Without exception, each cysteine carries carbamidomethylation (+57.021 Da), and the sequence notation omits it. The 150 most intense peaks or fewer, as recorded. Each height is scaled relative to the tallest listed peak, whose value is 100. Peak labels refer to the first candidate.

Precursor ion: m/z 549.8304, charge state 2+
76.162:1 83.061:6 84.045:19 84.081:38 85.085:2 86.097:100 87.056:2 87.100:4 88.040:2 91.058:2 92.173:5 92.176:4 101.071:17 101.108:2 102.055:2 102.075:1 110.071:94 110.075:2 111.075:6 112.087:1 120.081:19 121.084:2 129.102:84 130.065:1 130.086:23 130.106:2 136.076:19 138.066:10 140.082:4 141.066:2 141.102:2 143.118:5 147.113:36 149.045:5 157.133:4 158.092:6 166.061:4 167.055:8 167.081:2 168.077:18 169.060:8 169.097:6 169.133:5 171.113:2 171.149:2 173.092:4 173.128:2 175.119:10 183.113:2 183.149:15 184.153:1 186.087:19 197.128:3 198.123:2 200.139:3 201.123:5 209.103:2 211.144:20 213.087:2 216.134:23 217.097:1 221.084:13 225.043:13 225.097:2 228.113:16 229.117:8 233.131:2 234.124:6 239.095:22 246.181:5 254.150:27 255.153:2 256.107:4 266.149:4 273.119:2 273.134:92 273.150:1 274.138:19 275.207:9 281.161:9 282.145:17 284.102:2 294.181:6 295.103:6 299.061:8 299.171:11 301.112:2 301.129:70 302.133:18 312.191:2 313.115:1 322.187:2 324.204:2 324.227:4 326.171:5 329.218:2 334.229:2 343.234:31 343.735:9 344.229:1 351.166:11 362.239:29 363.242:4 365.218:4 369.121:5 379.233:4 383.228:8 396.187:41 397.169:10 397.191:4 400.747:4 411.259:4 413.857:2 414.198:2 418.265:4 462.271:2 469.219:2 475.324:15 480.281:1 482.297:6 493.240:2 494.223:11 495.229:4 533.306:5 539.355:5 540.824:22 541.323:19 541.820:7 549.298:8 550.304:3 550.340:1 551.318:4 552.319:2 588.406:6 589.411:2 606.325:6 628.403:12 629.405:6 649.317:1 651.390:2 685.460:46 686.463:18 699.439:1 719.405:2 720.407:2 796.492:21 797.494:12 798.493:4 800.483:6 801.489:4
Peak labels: 84.045 immonium Q-NH3 | 84.081 immonium K-NH3 | 85.085 immonium K-NH3 M+1 | 86.097 immonium L/I | 87.100 immonium L/I M+1 | 88.040 immonium D | 101.071 a1 | 101.108 immonium K | 102.075 a1 M+1 | 129.102 y1-H2O | 130.086 y1-NH3 | 130.106 y1-H2O M+1 | 147.113 y1 | 158.092 a2 | 168.077 b2-H2O | 169.060 b2-NH3 | 186.087 b2 | 275.207 y2 | 281.161 b3-H2O | 282.145 b3-NH3 | 299.171 b3 | 324.227 internal PLI | 326.171 internal IDP | 329.218 internal ISK | 334.229 y6-H2O++ | 343.234 y6++ | 343.735 y6++ M+1 | 344.229 y3-H2O | 362.239 y3 | 363.242 y3 M+1 | 396.187 b4-H2O | 397.169 b4-NH3 | 397.191 b4-H2O M+1 | 400.747 y7++ | 411.259 internal PLIS | 414.198 b4 | 475.324 y4 | 493.240 b5-H2O | 494.223 b5-NH3 | 495.229 b5-NH3 M+1 | 539.355 internal PLISK | 540.824 precursor-H2O++ | 541.323 precursor-H2O++ M+1 | 541.820 precursor-H2O++ M+2 | 588.406 y5 | 589.411 y5 M+1 | 606.325 b6-H2O | 685.460 y6 | 686.463 y6 M+1 | 719.405 b7-H2O | 720.407 b7-H2O M+1 | 800.483 y7 | 801.489 y7 M+1
Best hit: QGIDPLISKK
Chance of being right: 99%
Matched intensity: 48%
Backbone bonds with an ion: 8 of 9
From protein: Nucleotide-binding protein VSAL_I1728 (VSAL_I1728, B6EN03)
Residues: 97-106
Species: Aliivibrio salmonicida
Another precursor seems to contribute: HYPAPLTAVK (2+), giving 246.181 y2 | 301.129 b2 | 418.265 y4 | 469.219 b4 | 628.403 y6 | 699.439 y7 | 796.492 y8

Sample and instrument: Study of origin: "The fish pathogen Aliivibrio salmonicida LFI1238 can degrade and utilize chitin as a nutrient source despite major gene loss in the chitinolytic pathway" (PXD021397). Taxonomy: Aliivibrio salmonicida LFI1238. Peptides were generated by digestion with trypsin. Peptides were fragmented with HCD and the spectra were recorded on Q Exactive.